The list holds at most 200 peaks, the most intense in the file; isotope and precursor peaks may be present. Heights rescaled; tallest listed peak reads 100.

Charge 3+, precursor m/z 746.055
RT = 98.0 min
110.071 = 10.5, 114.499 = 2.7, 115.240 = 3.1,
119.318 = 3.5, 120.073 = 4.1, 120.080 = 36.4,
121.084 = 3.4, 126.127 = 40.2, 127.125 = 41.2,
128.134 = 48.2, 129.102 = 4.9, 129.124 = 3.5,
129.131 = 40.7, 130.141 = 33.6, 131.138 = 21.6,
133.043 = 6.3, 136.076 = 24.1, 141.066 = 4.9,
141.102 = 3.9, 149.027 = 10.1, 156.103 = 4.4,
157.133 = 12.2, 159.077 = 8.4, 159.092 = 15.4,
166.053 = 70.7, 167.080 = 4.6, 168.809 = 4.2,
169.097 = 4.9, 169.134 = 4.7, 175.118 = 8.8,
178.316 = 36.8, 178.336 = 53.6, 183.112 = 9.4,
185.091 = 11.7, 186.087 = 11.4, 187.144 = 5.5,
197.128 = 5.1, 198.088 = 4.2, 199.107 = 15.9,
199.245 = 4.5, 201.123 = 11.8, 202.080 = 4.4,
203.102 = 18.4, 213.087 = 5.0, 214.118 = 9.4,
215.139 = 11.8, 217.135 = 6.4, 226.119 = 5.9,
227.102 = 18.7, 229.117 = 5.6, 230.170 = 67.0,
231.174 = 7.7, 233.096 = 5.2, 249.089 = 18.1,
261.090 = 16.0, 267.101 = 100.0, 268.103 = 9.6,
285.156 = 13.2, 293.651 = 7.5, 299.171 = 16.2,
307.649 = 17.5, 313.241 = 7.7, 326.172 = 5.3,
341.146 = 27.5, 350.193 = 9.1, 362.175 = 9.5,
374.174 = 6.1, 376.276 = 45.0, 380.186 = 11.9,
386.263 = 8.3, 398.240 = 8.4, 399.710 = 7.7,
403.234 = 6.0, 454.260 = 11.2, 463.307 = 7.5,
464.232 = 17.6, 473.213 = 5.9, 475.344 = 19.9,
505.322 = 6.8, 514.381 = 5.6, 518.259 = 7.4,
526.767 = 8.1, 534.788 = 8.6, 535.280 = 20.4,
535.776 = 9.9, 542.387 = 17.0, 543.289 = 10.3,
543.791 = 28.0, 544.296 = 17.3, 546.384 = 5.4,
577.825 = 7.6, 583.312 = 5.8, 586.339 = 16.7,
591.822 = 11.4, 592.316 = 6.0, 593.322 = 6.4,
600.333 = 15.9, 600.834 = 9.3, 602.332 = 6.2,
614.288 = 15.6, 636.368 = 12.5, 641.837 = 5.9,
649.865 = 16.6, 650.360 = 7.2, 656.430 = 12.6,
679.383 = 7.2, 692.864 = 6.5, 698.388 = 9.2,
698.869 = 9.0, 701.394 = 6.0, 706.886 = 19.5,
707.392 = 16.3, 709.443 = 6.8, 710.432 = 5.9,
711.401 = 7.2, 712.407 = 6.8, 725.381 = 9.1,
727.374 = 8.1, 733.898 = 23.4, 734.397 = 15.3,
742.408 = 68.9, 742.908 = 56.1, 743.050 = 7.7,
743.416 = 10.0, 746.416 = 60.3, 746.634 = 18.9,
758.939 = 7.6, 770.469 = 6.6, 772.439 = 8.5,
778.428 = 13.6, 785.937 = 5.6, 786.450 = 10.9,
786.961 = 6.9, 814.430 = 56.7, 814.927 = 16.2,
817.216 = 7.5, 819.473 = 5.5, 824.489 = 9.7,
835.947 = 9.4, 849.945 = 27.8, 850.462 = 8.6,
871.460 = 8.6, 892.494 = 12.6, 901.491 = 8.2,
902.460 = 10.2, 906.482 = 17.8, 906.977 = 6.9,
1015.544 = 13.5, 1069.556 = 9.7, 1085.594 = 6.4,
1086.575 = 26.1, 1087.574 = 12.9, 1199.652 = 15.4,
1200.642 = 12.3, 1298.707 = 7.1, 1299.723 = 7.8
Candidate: ALK[TMT6plex]NNSNDIVNAIMELTM[Oxidation] - 0.99
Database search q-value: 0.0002
Protein: Nascent polypeptide-associated complex subunit alpha (NACA, Q13765)
Location: 198-215
Precursor neutral mass: 2235.143 Da
Peak assignments: 166.053 y1, 267.101 y2, 380.186 y3, 542.387 b3, 656.430 b4, 770.469 b5, 1086.575 b8, 543.791 b8(2+), 1199.652 b9, 600.333 b9(2+), 649.865 b10(2+), 706.886 b11(2+), 742.408 b12(2+), 203.102 y2-CH4SO, 249.089 y2-H2O, 362.175 y3-H2O, 1069.556 b8-NH3, 534.788 b8-H2O(2+), 535.280 b8-NH3(2+), 591.822 b9-NH3(2+), 733.898 b12-NH3(2+), 157.133 a2, 285.156 int. VNA, 299.171 int. NAI, 374.174 int. IME, 398.240 int. IVNA, 230.170 tag ion, 126.127 tag reporter, 127.125 tag reporter, 128.134 tag reporter, 129.131 tag reporter, 130.141 tag reporter, 131.138 tag reporter, 231.174 tag ion 13C, 268.103 y2 13C, 544.296 b8(2+) 13C, 600.834 b9(2+) 13C, 707.392 b11(2+) 13C, 734.397 b12-NH3(2+) 13C, 742.908 b12(2+) 13C, 743.416 b12(2+) 13C2, 1087.574 b8 13C

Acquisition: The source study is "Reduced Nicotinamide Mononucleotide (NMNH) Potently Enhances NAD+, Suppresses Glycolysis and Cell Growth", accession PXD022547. The origin of the sample is Homo sapiens. Sample conditions: material: cultured cells. Digestion enzyme: trypsin. Fragmentation by HCD; spectra measured on Orbitrap Fusion Lumos.